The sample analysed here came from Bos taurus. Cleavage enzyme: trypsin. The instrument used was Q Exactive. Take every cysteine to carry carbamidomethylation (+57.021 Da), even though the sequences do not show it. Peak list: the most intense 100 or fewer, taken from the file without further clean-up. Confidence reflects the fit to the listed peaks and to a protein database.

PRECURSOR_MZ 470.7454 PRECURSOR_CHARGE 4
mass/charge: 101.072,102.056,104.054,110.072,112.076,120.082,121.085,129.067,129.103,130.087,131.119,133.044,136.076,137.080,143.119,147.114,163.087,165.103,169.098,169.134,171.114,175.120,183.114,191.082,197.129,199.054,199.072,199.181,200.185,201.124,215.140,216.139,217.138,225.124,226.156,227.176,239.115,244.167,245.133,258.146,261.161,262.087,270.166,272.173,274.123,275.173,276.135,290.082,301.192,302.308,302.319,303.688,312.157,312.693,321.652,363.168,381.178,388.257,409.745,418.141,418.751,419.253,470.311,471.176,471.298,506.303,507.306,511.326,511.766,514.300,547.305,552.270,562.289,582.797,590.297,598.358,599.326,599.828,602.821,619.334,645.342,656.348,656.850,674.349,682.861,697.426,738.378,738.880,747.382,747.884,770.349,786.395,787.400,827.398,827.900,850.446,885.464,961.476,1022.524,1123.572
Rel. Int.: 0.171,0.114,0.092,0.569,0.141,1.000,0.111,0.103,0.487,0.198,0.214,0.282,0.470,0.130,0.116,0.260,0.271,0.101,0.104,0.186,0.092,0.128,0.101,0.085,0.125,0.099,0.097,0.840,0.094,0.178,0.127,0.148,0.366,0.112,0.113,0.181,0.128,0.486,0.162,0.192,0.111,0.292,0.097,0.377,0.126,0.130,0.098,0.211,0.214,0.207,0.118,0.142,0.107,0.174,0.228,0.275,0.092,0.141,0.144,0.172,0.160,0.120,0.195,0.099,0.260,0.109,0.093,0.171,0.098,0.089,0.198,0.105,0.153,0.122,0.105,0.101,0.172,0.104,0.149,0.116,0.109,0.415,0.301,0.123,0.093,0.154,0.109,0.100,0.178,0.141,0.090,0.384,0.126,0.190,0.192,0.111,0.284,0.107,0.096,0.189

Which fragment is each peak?
147.114 y1 | 275.173 y2 | 388.257 y3 | 786.395 y6 | 885.464 y7 | 1022.524 y8 | 511.766 y8(2+) | 1123.572 y9 | 562.289 y9(2+) | 682.861 y11(2+) | 747.382 y12(2+) | 827.398 y13(2+) | 227.176 b2 | 129.103 y1-18 | 130.087 y1-17 | 258.146 y2-17 | 507.306 y4-18 | 674.349 y11-17(2+) | 738.378 y12-18(2+) | 199.181 a2 | 418.141 int(CEQ) | 101.072 immonium Q | 102.056 immonium E | 110.072 immonium H | 133.044 immonium C(cam) | 200.185 a2 13C | 738.880 y12-18(2+) 13C | 747.884 y12(2+) 13C | 787.400 y6 13C | 827.900 y13(2+) 13C

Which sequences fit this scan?
ILCEQITHVTCHLQK
Probability correct: 99%
Competing matches: none in contention